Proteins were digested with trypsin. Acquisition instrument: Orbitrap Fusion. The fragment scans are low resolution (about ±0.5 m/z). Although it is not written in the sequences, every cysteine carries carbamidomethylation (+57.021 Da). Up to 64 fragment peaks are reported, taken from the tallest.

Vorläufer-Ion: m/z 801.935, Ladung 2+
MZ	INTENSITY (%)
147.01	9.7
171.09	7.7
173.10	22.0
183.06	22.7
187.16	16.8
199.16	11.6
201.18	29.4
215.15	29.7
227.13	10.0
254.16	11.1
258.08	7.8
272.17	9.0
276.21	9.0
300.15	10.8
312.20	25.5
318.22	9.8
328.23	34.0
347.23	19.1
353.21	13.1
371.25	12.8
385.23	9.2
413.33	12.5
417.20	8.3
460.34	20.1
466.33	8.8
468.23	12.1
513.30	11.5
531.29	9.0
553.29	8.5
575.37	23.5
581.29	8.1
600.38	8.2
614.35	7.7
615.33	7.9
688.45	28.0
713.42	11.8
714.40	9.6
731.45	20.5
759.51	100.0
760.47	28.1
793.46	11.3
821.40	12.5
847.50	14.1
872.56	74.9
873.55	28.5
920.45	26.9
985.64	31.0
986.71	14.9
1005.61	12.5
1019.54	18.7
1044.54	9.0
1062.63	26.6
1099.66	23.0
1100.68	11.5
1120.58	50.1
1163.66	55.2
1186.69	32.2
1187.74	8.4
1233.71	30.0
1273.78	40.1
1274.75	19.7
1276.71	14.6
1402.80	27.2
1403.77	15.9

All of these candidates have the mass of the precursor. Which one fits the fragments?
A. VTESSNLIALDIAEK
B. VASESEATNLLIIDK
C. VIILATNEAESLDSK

Which one? A, VTESSNLIALDIAEK. Matches (b and y ions) = 16 for A, 4 for B and 1 for C.

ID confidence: 0.99
Explained peaks: 276.21 y2, 347.23 y3, 460.34 y4, 575.37 y5, 688.45 y6, 759.51 y7, 872.56 y8, 985.64 y9, 1099.66 y10, 1186.69 y11, 1273.78 y12, 1402.80 y13, 201.18 b2, 417.20 b4, 731.45 b7, 258.08 y2-H2O, 312.20 b3-H2O, 600.38 b6-H2O, 713.42 b7-H2O, 173.10 a2, 760.47 y7 isotope, 873.55 y8 isotope, 986.71 y9 isotope, 1100.68 y10 isotope, 1187.74 y11 isotope, 1274.75 y12 isotope, 1403.77 y13 isotope